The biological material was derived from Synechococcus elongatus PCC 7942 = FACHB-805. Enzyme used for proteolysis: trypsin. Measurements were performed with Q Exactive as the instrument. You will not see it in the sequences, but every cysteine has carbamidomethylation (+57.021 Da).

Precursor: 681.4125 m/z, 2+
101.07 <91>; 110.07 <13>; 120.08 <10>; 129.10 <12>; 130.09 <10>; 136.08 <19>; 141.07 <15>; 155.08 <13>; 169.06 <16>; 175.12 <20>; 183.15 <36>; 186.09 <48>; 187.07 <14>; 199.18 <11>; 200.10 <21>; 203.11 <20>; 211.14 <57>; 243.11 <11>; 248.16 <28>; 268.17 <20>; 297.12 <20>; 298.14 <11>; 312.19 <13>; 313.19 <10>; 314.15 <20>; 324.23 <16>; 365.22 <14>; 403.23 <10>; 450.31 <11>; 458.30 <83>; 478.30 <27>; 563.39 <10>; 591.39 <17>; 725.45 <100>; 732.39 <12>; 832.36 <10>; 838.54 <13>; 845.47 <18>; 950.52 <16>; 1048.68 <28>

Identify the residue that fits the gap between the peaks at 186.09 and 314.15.
A residue mass of 128.06, that of glutamine (Q), matches the observed gap of 128.06.

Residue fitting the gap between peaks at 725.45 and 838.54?
Peak-to-peak difference 113.09; matches leucine or isoleucine (L/I), residue mass 113.08.

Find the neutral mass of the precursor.
First m/z − 1.00728, then × 2: 1360.810 Da.

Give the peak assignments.
  248.16 y2
  458.30 y4
  725.45 y7
  838.54 y8
  1048.68 y10
  186.09 b2
  314.15 b3
  129.10 y1-H2O
  130.09 y1-NH3
  169.06 b2-NH3
  297.12 b3-NH3
  268.17 int(LPG)
  312.19 int(PIT)
  324.23 int(PLL)
  365.22 int(PGLP)
  478.30 int(PLLPG)
  591.39 int(PLLPGL)
  101.07 immonium Q

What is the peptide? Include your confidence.
- ANQPLLPGLPITK - 0.99

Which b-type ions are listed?
b2 and b3.

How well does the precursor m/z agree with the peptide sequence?
Computed m/z 681.4112, giving +1.9 ppm error.